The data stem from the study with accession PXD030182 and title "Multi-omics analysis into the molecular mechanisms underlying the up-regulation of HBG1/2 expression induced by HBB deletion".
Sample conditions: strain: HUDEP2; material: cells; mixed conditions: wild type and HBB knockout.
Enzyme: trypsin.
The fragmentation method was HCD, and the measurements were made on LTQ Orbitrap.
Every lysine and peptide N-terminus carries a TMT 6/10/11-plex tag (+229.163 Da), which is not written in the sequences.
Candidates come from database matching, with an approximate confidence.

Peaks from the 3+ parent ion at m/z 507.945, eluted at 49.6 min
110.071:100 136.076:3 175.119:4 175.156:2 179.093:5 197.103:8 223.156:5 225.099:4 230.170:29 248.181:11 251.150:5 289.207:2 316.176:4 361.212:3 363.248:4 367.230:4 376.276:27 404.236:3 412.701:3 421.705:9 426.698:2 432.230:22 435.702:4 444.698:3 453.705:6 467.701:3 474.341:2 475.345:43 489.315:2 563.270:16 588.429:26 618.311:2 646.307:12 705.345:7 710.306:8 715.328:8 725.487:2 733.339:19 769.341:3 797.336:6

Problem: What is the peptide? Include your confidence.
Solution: SDMM[Oxidation]SHLVK
ID confidence: 0.98

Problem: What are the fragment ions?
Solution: 376.28 [y1] | 475.35 [y2] | 588.43 [y3] | 725.49 [y4] | 363.25 [y4^2+] | 432.23 [b2] | 563.27 [b3] | 710.31 [b4] | 797.34 [b5] | 467.70 [b6^2+] | 646.31 [b4-CH4SO] | 733.34 [b5-CH4SO] | 289.21 [a1] | 404.24 [a2] | 769.34 [a5] | 197.10 [internal SH-CO] | 223.16 [internal HL-CO] | 225.10 [internal SH] | 251.15 [internal HL] | 110.07 [immonium H] | 230.17 [cleaved tag]

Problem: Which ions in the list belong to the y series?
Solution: y1, y2, y3 and y4.

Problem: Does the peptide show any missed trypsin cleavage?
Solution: It has none.

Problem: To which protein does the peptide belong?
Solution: DNA replication licensing factor MCM5 (MCM5, P33992), residues 142 to 150.